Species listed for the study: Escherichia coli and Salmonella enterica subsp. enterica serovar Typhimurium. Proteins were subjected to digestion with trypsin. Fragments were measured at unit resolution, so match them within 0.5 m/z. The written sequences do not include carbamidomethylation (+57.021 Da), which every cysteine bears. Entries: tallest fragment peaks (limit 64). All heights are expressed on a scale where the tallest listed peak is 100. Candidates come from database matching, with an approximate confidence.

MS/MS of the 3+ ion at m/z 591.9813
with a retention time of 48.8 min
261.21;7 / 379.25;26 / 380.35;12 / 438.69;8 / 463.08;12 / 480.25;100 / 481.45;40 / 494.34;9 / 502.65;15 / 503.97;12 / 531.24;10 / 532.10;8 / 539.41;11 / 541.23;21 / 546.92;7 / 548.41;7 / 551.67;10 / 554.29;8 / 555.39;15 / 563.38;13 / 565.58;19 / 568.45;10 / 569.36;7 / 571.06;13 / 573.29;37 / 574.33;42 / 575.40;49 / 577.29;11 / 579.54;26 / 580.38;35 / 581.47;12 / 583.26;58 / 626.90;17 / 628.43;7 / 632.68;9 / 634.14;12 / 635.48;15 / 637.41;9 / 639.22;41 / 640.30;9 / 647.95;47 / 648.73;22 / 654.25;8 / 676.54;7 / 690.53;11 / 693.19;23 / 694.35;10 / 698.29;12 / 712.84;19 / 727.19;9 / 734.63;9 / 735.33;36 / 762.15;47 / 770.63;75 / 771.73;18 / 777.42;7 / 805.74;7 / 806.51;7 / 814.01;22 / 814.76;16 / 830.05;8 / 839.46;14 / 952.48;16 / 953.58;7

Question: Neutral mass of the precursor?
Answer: The neutral mass is 1772.922 Da, from (m/z − 1.00728) × 3.

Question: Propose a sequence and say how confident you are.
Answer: FSAPSHIVLENVTFGR, probability 99%

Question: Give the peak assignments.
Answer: 379.25 = y3, 480.25 = y4, 541.23 = b10++, 574.33 = y10++, 647.95 = b12++, 693.19 = y6, 694.35 = y6 13C, 698.29 = b13++, 735.33 = y13++, 770.63 = y14++, 814.01 = y15++, 839.46 = b8, 952.48 = b9, 953.58 = b9 13C

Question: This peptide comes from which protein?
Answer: AsmA family protein YicH (yicH, P31433, Escherichia coli), residues 56 to 71.